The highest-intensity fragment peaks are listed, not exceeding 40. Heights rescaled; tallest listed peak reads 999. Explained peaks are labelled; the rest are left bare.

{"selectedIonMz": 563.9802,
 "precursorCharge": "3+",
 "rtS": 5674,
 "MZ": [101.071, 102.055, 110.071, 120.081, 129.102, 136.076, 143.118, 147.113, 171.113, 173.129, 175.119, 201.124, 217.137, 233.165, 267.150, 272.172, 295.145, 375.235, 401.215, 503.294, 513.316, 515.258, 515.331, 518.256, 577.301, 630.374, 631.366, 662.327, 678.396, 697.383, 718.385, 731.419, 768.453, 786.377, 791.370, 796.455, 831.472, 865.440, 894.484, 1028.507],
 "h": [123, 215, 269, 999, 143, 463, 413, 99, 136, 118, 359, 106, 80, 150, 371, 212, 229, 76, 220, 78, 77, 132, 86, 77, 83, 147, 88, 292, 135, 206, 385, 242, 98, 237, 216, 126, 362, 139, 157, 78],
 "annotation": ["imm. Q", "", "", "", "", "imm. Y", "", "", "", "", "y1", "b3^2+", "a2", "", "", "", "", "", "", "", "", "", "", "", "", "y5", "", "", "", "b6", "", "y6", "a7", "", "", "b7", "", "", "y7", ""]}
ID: IMRPAQVYTGVWLR, probability 0.90
Calculated mass: 1688.9185 Da; Precursor mass error: +0.2 ppm; Share of listed intensity explained: 26%; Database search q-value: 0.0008

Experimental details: The peptides come from proteins digested with trypsin. Acquisition details: instrument Orbitrap Exploris 240, fragmentation HCD.